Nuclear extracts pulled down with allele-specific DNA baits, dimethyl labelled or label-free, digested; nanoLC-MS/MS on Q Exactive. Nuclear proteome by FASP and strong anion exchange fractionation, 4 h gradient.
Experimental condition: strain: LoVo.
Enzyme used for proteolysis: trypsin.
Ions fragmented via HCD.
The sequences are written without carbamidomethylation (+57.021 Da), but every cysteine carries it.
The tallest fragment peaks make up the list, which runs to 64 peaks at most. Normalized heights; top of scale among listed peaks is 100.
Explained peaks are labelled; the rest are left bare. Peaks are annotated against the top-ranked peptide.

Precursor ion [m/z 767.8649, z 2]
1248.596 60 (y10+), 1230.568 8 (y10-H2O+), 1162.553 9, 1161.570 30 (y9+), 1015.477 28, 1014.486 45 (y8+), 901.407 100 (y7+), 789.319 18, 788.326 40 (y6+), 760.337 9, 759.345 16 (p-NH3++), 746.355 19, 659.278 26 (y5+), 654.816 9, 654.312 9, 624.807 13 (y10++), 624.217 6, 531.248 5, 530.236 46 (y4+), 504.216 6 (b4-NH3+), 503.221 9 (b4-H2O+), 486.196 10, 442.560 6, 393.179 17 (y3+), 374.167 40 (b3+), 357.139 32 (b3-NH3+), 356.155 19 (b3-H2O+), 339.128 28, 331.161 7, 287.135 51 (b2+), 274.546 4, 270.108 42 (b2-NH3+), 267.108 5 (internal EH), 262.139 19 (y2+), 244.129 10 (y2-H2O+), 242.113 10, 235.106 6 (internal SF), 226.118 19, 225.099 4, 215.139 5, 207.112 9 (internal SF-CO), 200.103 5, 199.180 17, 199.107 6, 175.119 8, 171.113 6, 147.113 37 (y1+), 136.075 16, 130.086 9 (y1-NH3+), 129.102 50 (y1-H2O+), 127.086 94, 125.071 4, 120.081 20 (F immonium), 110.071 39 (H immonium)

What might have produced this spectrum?
(+43.01)-DKSFILEEHMDK
P(correct): 99%

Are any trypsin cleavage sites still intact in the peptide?
Yes; the enzyme missed 1, after K2.

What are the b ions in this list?
b2 and b3.

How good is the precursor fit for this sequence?
m/z (calc) = 767.8639; error = +1.2 ppm.

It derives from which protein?
3-hydroxyisobutyryl-CoA hydrolase, mitochondrial (HIBCH, Q6NVY1), residues 256 to 267.